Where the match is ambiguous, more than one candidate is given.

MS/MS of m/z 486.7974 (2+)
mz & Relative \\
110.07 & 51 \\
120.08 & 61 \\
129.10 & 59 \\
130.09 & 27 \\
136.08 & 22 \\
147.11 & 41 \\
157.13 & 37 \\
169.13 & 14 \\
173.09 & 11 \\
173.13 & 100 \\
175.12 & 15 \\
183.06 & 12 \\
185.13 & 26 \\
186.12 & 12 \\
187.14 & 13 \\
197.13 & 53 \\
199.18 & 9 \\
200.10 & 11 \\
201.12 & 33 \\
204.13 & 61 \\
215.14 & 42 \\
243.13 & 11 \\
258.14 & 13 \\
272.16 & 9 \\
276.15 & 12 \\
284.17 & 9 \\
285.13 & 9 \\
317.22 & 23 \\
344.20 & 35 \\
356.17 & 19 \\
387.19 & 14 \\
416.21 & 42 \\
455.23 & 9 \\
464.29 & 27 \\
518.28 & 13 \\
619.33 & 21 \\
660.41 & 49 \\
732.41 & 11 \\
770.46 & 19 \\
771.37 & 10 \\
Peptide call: IAQPVFLGK
Confidence: 99%
Elemental formula: C47H77N11O11
Theoretical neutral mass: 971.5804 Da
Error: -0.2 ppm
Explained intensity: 43%
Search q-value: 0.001
Ion assignments: 120.08 immonium F, 129.10 y1-18, 130.09 y1-17, 147.11 y1, 157.13 a2, 185.13 b2, 186.12 y2-18, 204.13 y2, 317.22 y3, 344.20 internal PVF, 464.29 y4, 660.41 y6

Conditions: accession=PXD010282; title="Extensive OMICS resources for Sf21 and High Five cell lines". Species in the dataset: Spodoptera frugiperda and Trichoplusia ni. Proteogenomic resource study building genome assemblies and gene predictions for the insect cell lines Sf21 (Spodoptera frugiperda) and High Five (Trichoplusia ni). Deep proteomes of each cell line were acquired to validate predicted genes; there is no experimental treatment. Sample conditions: strain: Sf21; material: cells; extract: tryptic peptides, high pH reversed-phase prefractionated; method: MaxQuant Andromeda peak list, HCD FTMS. Digestion enzyme: trypsin. Fragment m/z values are singly charged equivalents where a charge could be assigned, and as recorded otherwise.